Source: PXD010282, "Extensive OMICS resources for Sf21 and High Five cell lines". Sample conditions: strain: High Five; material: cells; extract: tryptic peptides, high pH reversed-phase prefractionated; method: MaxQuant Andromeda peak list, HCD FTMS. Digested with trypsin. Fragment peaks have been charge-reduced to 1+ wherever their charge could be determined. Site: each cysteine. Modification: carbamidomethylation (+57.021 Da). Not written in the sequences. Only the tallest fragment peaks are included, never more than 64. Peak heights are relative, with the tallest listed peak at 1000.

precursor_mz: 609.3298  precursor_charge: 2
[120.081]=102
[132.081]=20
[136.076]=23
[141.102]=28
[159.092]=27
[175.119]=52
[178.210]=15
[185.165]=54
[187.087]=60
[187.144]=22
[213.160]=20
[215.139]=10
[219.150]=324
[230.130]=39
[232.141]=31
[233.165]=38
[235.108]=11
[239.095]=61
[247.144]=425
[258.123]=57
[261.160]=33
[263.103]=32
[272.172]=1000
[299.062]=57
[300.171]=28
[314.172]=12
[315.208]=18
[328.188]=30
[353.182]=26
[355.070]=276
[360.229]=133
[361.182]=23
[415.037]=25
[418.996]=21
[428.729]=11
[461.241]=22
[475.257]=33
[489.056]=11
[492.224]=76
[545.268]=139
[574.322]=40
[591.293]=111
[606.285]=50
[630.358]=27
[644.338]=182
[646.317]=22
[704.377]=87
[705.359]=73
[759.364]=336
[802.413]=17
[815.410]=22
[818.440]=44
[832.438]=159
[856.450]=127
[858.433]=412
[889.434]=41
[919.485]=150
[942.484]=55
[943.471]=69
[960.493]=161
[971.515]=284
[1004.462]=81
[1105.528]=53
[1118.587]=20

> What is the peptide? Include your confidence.
VFIVDVGTDPR 0.99

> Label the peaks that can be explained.
120.081 = Imm-F, 175.119 = y1, 185.165 = internal IV-CO, 213.160 = internal IV, 219.150 = a2, 233.165 = internal FI-CO, 247.144 = b2, 261.160 = internal FI, 272.172 = y2, 314.172 = internal VDV, 328.188 = internal IVD, 360.229 = b3, 475.257 = internal FIVD, 545.268 = y5, 574.322 = b5, 644.338 = y6, 759.364 = y7, 858.433 = y8, 971.515 = y9, 1118.587 = y10

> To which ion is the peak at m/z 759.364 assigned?
The peak at m/z 759.364 is the ion y7, which here means the last 7 residues (DVGTDPR), charge 1+.

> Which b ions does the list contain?
b2, b3 and b5.

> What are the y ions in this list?
y1, y2, y5, y6, y7, y8, y9 and y10.

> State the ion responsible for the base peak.
The ion y2 gives the peak at m/z 272.172; it corresponds to the last 2 residues (PR), charge 1+.